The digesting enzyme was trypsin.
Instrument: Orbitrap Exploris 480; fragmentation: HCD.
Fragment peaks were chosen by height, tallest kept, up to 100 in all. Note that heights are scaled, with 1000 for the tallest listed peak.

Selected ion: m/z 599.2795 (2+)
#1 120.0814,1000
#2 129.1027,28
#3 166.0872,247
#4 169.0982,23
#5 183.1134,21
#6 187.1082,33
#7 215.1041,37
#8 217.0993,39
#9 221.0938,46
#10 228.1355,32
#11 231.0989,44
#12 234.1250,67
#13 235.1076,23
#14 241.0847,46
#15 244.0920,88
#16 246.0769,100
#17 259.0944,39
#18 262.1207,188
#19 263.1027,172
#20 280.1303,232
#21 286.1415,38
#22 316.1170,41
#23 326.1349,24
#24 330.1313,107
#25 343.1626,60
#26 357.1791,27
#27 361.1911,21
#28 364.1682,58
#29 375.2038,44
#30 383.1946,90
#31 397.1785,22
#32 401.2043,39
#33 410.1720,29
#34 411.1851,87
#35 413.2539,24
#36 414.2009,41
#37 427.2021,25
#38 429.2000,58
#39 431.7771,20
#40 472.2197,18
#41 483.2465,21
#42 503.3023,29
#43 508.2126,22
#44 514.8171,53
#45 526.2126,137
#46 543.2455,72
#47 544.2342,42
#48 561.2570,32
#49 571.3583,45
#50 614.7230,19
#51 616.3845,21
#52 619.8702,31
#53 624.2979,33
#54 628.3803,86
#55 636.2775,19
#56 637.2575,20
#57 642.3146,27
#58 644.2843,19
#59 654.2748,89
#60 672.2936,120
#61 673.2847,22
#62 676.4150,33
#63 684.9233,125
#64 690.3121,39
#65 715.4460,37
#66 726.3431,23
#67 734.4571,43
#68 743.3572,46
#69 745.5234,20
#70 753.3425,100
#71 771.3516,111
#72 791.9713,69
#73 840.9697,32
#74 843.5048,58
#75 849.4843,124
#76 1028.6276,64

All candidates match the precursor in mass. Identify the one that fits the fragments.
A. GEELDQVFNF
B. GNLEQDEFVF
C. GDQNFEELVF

A, i.e. GEELDQVFNF. Counting the matched b and y ions gives 8 for A, 2 for B and 1 for C.

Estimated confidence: near certain
Annotated peaks: 120.0814 = immonium F, 166.0872 = y1, 228.1355 = internal-QV, 231.0989 = internal-EE-CO, 241.0847 = internal-EE-H2O, 259.0944 = internal-EE, 262.1207 = y2-H2O, 263.1027 = y2-NH3, 280.1303 = y2, 316.1170 = b3, 343.1626 = internal-DQV, 357.1791 = internal-LDQ, 361.1911 = internal-VFN, 375.2038 = internal-QVF, 401.2043 = a4, 410.1720 = y3-NH3, 411.1851 = b4-H2O, 427.2021 = y3, 429.2000 = b4, 526.2126 = b5-H2O, 544.2342 = b5, 654.2748 = b6-H2O, 672.2936 = b6, 753.3425 = b7-H2O, 771.3516 = b7